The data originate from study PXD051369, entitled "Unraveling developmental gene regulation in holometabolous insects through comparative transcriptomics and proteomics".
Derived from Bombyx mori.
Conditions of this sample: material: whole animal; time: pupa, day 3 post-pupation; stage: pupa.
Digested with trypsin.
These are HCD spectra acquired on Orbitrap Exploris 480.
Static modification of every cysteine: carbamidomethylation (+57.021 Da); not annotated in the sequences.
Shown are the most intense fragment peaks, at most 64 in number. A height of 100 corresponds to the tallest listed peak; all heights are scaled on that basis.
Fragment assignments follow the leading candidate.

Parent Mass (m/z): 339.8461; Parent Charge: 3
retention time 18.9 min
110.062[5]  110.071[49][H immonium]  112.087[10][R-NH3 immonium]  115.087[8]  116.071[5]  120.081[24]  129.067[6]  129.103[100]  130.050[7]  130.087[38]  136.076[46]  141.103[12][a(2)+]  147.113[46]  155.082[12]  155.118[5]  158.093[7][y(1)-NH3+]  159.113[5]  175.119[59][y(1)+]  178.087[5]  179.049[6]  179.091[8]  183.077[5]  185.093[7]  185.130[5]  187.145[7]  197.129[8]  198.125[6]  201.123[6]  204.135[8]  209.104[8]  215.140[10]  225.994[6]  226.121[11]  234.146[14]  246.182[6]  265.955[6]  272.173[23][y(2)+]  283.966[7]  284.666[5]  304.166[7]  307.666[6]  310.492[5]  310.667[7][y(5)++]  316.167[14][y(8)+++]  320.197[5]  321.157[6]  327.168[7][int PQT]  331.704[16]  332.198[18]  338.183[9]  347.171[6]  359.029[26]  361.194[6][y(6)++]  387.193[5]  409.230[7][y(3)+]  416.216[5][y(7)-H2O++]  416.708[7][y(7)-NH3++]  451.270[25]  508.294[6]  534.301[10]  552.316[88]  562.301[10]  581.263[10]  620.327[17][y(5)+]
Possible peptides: {"APQTPNHPR": "very high, 98%"}
Modified residues: none | Theoretical neutral mass: 1016.5152 Da | Error: +1.3 ppm | Source protein: Parafibromin (101739411, A0A8R2C732) | Residues: 333-341 | Species: Bombyx mori